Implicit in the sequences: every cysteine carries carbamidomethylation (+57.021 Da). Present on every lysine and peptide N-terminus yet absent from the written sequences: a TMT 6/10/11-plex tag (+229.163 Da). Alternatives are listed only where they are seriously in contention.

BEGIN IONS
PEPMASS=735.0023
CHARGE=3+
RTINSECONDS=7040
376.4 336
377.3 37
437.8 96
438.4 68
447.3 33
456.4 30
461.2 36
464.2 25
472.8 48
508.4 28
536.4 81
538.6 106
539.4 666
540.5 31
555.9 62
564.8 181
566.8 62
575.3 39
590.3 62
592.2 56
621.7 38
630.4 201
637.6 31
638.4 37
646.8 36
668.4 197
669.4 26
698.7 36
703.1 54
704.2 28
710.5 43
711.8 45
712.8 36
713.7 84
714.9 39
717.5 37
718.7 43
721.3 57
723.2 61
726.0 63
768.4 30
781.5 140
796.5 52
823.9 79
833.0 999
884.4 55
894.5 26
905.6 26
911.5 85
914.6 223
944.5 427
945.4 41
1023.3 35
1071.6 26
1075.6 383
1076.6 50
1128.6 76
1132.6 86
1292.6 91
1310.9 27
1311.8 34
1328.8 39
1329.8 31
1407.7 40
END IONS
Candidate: FMSDAYMGCDQEYK
Estimated confidence: 0.99
Mods: only the fixed ones
Theoretical neutral mass: 2201.9837 Da
Intensity explained: 74%
From protein: U5 small nuclear ribonucleoprotein 200 kDa helicase (SNRNP200, O75643)
Protein's organism: Homo sapiens
Peptide ends: one end was not made by the enzyme
Interpreted peaks: 376.4 y1 +K, 539.4 y2 +Y, 668.4 y3 +E, 796.5 y4 +Q, 911.5 y5 +D, 456.4 y5^2+, 1071.6 y6 +C, 536.4 y6^2+, 1128.6 y7 +G, 564.8 y7^2+, 630.4 y8^2+ +M, 711.8 y9^2+ +Y, 508.4 b2 +FM, 710.5 b4 +SD, 781.5 b5 +A, 944.5 b6 +Y, 1075.6 b7 +M, 538.6 b7^2+, 1132.6 b8 +G, 566.8 b8^2+, 1292.6 b9 +C, 646.8 b9^2+, 1407.7 b10 +D, 768.4 b11^2+ +Q, 833.0 b12^2+ +E, 894.5 y5-17, 823.9 b12-18^2+, 540.5 y2 isotope, 669.4 y3 isotope, 945.4 b6 isotope, 1076.6 b7 isotope

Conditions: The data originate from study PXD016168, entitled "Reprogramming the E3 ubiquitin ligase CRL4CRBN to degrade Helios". The sample derives from Homo sapiens. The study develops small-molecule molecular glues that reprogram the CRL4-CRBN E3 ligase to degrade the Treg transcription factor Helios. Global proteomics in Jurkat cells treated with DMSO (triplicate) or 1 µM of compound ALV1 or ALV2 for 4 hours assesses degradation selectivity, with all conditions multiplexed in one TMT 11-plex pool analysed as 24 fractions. Experimental condition: run type: fraction series; strain: Jurkat; material: cells; health: T-cell acute lymphoblastic leukemia cell line; time: 4 hours; tmt channels: vehicle (DMSO) x3, ALV1 1 µM, ALV2 1 µM; fraction: 16. Protein digestion was performed with trypsin. Peptides were fragmented with CID and the spectra were recorded on Orbitrap Fusion Lumos. Fragment tolerance: 0.5 m/z.